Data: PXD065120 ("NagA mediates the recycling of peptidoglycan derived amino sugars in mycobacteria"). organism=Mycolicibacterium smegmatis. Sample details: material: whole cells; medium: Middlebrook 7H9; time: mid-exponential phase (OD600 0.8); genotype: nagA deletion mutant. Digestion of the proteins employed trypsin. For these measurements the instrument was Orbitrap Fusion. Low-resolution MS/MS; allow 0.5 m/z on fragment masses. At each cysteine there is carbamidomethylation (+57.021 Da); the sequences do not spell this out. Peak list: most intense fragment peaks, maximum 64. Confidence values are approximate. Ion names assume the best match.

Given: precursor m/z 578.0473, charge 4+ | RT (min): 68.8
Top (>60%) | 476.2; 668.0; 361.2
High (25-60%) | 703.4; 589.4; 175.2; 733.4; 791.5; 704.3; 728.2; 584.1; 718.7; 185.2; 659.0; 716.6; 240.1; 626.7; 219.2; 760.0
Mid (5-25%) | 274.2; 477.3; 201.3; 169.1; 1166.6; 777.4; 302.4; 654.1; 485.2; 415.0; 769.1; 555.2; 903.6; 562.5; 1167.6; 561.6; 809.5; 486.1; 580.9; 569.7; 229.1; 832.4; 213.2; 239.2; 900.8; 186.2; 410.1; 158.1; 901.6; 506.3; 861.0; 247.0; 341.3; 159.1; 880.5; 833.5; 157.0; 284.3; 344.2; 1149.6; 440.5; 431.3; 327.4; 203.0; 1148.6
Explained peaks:
175.2: y1
274.2: y2
361.2: y3
476.2: y4
589.4: y5
247.0: b2
485.2: b4
728.2: b6
1166.6: b10
584.1: b10²⁺
668.0: b12²⁺
703.4: b13²⁺
760.0: b14²⁺
861.0: b16²⁺
158.1: y1-NH3
344.2: y3-NH3
229.1: b2-H2O
1148.6: b10-H2O
659.0: b12-H2O²⁺
219.2: a2
791.5: y7 or y15²⁺
159.1: W immonium
477.3: y4 iso1
1167.6: b10 iso1
Candidates:
- VFTHWGISHTPAALSDLDSVR [confident, 99%]
Modifications: none; Calculated monoisotopic mass: 2308.1600 Da; Precursor error: +0.0 ppm; Explained intensity: 54%; Protein match: Cystathionine gamma-synthase (metB, I7GDT7); Residues: 117-137; Observed mass: 2308.160 Da